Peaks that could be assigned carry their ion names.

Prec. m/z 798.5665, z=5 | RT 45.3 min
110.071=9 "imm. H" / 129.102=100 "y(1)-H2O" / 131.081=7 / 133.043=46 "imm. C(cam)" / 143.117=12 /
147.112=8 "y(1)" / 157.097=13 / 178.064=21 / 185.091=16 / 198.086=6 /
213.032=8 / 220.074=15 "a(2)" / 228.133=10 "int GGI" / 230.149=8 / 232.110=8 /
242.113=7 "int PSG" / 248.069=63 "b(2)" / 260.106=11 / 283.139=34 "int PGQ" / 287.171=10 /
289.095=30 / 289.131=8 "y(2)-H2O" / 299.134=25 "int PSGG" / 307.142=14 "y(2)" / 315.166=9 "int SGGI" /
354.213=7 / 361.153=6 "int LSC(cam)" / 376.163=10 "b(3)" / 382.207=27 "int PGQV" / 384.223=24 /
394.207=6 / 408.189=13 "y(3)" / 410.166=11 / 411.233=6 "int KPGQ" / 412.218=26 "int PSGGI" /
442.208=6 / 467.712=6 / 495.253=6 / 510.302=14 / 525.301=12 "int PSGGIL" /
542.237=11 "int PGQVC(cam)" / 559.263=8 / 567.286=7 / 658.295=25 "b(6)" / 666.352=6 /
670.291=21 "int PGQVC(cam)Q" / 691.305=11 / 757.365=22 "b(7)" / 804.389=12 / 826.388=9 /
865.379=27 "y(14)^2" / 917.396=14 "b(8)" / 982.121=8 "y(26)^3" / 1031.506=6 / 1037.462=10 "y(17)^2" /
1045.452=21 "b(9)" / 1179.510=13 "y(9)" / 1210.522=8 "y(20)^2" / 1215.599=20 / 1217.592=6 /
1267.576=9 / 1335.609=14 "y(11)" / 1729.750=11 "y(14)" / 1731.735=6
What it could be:
1) SC(cam)KPGQVC(cam)QPSGGILSC(cam)VTKDPC(cam)HGVTC(cam)RPQETC(cam)K, probability 90%
Formula: C160H266N52O55S6
Source protein: IgGFc-binding protein (FCGBP, Q9Y6R7)
Species: Homo sapiens
Measured neutral mass: 3987.796 Da
Order not shown by the fragments: S1-C2, P4-Q6, P10-L15, S16-V18, T19-D21, P22-H24, G25-V26, T27-E32

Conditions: Species of origin: Homo sapiens. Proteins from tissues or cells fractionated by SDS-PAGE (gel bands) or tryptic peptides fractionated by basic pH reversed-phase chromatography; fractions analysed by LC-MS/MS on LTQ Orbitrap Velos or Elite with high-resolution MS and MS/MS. Sample details: clinical group: histologically normal; time: adult; material: rectum; extract: basic reversed-phase peptide fractionation; method: basic reversed-phase fractionation, LTQ Orbitrap Elite; fraction: 11. The spectra were recorded with HCD fragmentation.